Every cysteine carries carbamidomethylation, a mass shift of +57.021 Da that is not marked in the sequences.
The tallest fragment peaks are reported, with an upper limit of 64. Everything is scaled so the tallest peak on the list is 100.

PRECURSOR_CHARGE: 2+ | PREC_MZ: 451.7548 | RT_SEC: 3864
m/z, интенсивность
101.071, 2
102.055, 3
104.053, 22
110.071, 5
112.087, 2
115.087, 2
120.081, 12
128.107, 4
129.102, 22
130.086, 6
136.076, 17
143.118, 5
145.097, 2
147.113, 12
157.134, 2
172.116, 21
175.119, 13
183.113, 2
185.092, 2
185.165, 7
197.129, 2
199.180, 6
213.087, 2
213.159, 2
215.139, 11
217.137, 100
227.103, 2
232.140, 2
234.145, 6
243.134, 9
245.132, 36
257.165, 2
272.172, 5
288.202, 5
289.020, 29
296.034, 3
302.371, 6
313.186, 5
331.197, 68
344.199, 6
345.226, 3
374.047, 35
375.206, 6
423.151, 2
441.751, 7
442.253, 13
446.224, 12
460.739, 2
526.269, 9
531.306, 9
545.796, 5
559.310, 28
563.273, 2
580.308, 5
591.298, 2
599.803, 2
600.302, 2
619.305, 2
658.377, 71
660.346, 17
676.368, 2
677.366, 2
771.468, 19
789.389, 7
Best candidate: MLVLDPSK (confidence 0.99)
Theoretical neutral mass: 901.4943 Da | Protein: Serine/threonine-protein kinase SIK2 (SIK2, Q9H0K1) | Order not fixed by the main ion series: none
Explained peaks: imm M 104.053 | y1-H2O 129.102 | y1-NH3 130.086 | y1 147.113 | internal PS 185.092 | internal LV-CO 185.165 | internal DP 213.087 | internal LV 213.159 | a2 217.137 | y2 234.145 | b2 245.132 | y3-H2O 313.186 | y3 331.197 | b3 344.199 | y4 446.224 | y5 559.310 | y6 658.377 | y7 771.468

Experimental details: Sample species: Homo sapiens. Conditions of this sample: material: cultured breast cancer cells. Protease: trypsin. Acquired with HCD fragmentation.